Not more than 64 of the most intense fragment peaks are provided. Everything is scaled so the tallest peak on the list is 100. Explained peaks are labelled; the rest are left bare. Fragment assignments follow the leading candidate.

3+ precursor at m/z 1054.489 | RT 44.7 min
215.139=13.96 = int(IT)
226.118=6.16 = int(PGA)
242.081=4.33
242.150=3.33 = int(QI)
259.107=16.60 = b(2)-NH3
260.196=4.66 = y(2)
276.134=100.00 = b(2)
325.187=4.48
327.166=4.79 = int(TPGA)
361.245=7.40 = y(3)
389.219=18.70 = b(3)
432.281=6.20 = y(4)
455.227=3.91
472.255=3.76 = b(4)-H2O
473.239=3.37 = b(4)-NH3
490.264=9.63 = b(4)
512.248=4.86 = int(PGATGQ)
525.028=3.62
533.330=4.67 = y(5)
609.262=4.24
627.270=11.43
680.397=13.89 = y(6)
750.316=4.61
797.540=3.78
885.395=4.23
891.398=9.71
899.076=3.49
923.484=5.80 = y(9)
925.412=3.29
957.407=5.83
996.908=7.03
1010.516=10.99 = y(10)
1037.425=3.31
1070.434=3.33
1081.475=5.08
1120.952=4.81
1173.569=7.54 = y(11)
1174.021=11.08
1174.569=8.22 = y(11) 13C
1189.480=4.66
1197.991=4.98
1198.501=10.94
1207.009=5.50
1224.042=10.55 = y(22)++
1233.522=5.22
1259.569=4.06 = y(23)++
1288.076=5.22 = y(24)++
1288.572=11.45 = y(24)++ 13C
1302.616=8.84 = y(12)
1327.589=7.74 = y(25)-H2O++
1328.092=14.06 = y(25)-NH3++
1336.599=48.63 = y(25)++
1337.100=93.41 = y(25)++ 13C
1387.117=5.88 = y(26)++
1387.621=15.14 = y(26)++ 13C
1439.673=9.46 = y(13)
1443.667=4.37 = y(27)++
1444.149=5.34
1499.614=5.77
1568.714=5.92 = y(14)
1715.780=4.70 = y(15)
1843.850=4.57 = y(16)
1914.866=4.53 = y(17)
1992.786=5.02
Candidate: FQITPGATGQDMAQFEHEYSGADFTATIK
How sure: 99%
Alternatives: none in contention
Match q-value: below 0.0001
Observed mass: 3160.445 Da
Order not shown by the fragments: F1-Q2, T8-M12, G21-D23, I28-K29

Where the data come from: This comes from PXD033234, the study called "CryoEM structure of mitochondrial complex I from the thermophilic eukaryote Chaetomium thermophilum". Sample from Thermochaetoides thermophila. The peptides come from proteins digested with trypsin. MS instrument: Orbitrap Fusion Lumos | fragmentation: HCD.